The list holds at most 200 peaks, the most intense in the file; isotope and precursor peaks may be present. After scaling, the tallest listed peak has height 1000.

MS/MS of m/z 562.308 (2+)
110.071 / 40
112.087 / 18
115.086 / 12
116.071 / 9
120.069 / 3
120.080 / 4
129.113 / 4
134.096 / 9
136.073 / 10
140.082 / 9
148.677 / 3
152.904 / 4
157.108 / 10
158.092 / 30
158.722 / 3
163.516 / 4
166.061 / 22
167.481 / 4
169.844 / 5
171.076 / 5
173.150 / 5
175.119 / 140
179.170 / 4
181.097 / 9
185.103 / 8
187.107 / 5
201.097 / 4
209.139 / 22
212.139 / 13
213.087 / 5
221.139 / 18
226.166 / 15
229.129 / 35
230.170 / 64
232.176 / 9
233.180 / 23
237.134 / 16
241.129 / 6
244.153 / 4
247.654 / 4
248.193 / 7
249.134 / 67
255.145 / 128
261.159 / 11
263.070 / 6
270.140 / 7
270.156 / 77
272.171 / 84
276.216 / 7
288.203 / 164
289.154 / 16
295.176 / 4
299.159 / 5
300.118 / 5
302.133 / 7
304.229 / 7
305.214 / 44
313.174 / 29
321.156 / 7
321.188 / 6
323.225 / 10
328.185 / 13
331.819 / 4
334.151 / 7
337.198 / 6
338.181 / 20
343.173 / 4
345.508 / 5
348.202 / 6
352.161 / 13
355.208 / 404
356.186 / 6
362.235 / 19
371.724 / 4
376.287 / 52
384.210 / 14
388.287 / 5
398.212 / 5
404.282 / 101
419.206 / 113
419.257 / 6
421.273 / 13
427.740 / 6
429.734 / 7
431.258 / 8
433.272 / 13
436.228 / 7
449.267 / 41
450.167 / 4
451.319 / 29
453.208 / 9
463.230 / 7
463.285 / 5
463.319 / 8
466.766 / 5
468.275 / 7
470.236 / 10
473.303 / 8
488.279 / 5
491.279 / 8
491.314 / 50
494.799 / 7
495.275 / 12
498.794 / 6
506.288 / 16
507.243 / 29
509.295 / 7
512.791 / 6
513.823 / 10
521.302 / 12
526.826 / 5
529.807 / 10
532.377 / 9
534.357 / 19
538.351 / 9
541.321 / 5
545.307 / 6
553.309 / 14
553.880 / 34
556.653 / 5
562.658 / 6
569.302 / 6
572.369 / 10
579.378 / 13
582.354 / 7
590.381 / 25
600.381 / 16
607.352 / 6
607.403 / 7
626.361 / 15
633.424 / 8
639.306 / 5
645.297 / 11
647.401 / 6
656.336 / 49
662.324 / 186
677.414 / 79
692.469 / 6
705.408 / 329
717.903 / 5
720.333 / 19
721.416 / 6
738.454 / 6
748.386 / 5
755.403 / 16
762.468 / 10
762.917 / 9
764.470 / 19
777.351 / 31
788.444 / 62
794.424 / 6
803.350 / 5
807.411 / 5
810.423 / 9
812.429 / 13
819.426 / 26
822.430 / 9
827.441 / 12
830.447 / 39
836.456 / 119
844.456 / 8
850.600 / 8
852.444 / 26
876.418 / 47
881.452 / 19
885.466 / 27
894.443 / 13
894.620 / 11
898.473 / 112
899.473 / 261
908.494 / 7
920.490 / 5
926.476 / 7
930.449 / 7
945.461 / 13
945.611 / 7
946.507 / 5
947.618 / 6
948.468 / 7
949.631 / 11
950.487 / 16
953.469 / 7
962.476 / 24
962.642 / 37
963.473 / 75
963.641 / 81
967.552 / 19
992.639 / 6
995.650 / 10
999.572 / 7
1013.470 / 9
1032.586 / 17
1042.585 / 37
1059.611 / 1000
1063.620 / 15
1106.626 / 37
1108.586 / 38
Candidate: [+304.2071]-VSVDM[+15.9949]PR [very strong]
Modified residues: a TMTpro tag on the N-terminus and oxidation on M5 | Chemical formula: C41[13C]7H83N11[15N]2O15S | Calculated mass: 1122.6028 Da | Explained intensity: 31% | Source protein: Low-density lipoprotein receptor-related protein 2 (Lrp2, A2ARV4) | Residues: 2188-2194 | Species: Mus musculus | Neutral mass: 1122.601 Da | Stretches of unproven order: none
Ions assigned:
m/z 355.21: y_3-CH4SO
m/z 705.41: b_4
m/z 175.12: y_1
m/z 255.15: y_2-NH3
m/z 419.21: y_3
m/z 404.28: b_1
m/z 272.17: y_2
m/z 677.41: a_4
m/z 788.44: b_5-CH4SO
m/z 376.29: a_1
m/z 491.31: b_2
m/z 656.34: y_6-CH4SO
m/z 305.21: intact tag
m/z 158.09: y_1-NH3
m/z 852.44: b_5
m/z 590.38: b_3
m/z 720.33: y_6
m/z 112.09: R-NH3 immonium
m/z 352.16: y_6-NH3²⁺
m/z 572.37: b_3-H2O
m/z 157.11: y_1-H2O
m/z 470.24: y_4-CH4SO
m/z 473.30: b_2-H2O
m/z 463.32: a_2
m/z 302.13: internal SVD
m/z 569.30: y_5-CH4SO
m/z 129.11: R immonium

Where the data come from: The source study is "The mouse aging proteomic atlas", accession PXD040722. Sampled organism(s): Mus musculus. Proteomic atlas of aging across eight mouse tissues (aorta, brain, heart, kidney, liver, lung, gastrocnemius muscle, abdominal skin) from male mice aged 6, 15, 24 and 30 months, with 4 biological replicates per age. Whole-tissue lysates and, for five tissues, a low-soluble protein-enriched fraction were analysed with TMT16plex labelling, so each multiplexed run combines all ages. The sample: strain: C57BL/6J; genotype: wild type; mixed in run: ages 6, 15, 24 and 30 months. Protease used: trypsin. The instrument in this experiment was Orbitrap Fusion Lumos.